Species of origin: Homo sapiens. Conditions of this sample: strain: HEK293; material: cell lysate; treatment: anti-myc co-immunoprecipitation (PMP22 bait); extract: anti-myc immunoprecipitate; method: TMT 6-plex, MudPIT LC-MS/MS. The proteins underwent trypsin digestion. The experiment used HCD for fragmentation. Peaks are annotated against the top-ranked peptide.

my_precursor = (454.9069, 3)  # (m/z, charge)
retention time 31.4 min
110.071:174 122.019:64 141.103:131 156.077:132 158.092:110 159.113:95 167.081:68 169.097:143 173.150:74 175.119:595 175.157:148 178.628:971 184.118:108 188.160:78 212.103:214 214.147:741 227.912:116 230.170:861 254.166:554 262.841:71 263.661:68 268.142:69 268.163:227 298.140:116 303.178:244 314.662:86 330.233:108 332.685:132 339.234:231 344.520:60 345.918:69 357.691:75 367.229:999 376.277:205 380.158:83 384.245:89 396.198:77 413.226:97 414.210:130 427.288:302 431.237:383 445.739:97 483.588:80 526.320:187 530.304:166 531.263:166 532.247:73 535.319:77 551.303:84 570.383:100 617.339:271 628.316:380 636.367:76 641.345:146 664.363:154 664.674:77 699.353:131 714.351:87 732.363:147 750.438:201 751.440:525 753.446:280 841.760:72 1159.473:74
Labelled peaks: 175.119 (y1+ +R), 303.178 (y3+ +GA), 531.263 (y5+ +NN), 628.316 (y6+ +P), 314.662 (y6++), 699.353 (y7+ +A), 367.229 (b1+ +(+229.16)-H), 184.118 (b1++), 535.319 (b3+ +PA), 268.163 (b3++), 664.363 (b4+ +E), 332.685 (b4++), 158.092 (y1-NH3+), 339.234 (a1+), 636.367 (a4+), 298.140 (internal PAE), 110.071 (H immonium), 230.170 (cleaved tag)
Best hit: (+229.16)-HPAEAPNNGAR, near certain, 99%
Modified residues: a TMT 6/10/11-plex tag on the N-terminus
Backbone bonds with an ion: 7 of 10
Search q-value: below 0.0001
Protein match: Insulin receptor substrate 4 (IRS4, O14654)
Location: 445-455
Species: Homo sapiens